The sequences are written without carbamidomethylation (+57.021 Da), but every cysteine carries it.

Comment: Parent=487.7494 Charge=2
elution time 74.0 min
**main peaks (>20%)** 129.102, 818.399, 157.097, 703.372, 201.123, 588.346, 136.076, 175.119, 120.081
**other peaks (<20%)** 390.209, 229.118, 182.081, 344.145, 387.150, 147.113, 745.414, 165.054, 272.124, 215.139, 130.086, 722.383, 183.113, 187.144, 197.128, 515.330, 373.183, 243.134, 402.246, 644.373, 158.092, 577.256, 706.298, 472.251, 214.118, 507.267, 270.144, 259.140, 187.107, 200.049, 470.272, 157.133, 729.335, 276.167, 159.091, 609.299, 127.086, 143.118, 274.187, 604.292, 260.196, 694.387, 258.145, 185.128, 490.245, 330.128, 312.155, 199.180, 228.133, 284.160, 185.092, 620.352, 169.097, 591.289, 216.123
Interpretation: (carb)-IDDVVNTR, strong, 90%
Modified residues: carbamylation on the N-terminus; Calculated mass: 973.4829 Da; Precursor error: +1.4 ppm; Backbone bonds with an ion: 6 of 7; Protein's organism: Homo sapiens; Observed mass: 973.484 Da; Residues the ladder does not order: none
Identified fragments:
- y1, 175.119
- y2, 276.167
- y3, 390.209
- y5, 588.346
- y6, 703.372
- y7, 818.399
- b1, 157.097
- b2, 272.124
- b3, 387.150
- y1-NH3, 158.092
- y2-NH3, 259.140
- y3-NH3, 373.183
- y4-NH3, 472.251
- a1, 129.102
- int. VN, 214.118
- int. DDV, 330.128

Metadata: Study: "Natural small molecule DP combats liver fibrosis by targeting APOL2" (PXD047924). This one is from Homo sapiens. Conditions of this sample: strain: LX-2; material: hepatic stellate cells (live-cell labeling); comparison: 20 µM DP-PT probe versus 20 µM DP-PT probe plus 100 µM DP. Enzyme: trypsin. Data were collected with HCD fragmentation on Q Exactive.